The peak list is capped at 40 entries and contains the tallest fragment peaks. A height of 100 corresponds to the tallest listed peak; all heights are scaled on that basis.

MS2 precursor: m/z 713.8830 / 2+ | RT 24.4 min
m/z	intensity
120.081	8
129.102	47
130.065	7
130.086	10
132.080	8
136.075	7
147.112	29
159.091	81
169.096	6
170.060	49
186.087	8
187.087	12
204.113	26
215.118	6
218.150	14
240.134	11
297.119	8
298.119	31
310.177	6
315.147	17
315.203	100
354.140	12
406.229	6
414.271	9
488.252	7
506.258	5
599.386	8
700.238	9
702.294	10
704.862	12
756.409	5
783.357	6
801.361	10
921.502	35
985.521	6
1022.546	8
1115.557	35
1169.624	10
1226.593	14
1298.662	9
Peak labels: y1 +K = 147.112, y2 +A = 218.150, y4 +TS = 406.229, y10 = 1022.546, y11 +F = 1169.624, y12 +E = 1298.662, y1-H2O = 129.102, y1-NH3 = 130.086, b2-H2O = 240.134, immonium F = 120.081, immonium Y = 136.075
Likeliest peptide: KEFSPYGVITSAK (0.99)
Calculated monoisotopic mass: 1425.7504 Da
Precursor mass error: +0.7 ppm
Backbone bonds with an ion: 6 of 12
Protein match: Polyadenylate-binding protein 1-like (PABPC1L, Q4VXU2)
Location: 312-324
Taxon: Homo sapiens
Observed mass: 1425.751 Da
Residues whose order the peaks leave open: S4-I9, T10-S11

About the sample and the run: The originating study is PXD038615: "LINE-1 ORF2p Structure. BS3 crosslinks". Species: Homo sapiens. Sample details: material: purified full-length ORF2p protein; treatment: BS3 cross-linker. The peptides come from proteins digested with trypsin. Fragmentation: HCD; instrument: Orbitrap Exploris 480.